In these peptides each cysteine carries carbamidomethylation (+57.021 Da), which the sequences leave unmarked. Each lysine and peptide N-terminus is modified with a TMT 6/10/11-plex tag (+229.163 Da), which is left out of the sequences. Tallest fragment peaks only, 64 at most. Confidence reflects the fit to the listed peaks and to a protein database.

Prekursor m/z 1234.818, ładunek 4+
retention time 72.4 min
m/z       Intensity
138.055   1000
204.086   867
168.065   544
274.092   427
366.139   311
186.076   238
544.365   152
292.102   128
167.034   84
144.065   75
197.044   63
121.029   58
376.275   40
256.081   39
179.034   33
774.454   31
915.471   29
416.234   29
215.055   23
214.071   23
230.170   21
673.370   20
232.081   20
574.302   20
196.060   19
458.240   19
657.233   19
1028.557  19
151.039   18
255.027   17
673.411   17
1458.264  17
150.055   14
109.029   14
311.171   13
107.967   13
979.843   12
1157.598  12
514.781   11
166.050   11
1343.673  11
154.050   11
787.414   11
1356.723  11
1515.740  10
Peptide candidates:
- ADGTVNQIEGEATPVNLTEPAK carrying about 2223 Da of N-glycan of unsettled composition, taking the precursor as the M+1 isotope peak (90%)
Peak labels: 376.275 -> y1 | 544.365 -> y3 | 673.411 -> y4 | 774.454 -> y5 | 416.234 -> b2 | 574.302 -> b4 | 673.370 -> b5 | 787.414 -> b6 | 915.471 -> b7 | 1028.557 -> b8 | 1157.598 -> b9 | 1343.673 -> b11 | 1515.740 -> b13 | 138.055 -> HexNAc fragment oxonium | 144.065 -> HexNAc fragment oxonium | 168.065 -> HexNAc-2H2O oxonium | 186.076 -> HexNAc-H2O oxonium | 204.086 -> HexNAc oxonium | 366.139 -> HexHexNAc oxonium | 1356.723 -> Y0++ | 1458.264 -> Y1++ | 311.171 -> int PVN | 230.170 -> tag ion

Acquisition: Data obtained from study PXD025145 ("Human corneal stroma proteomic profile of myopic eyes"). Derived from Homo sapiens. The sample: run type: fraction series; material: corneal stroma tissue (surgical lenticule); clinical group: myopia; tmt channels: low myopia (3 pools) and high myopia (3 pools); fraction: fraction 2. Peptides were produced with trypsin as the protease. Tandem mass spectra were obtained on Q Exactive by means of HCD fragmentation.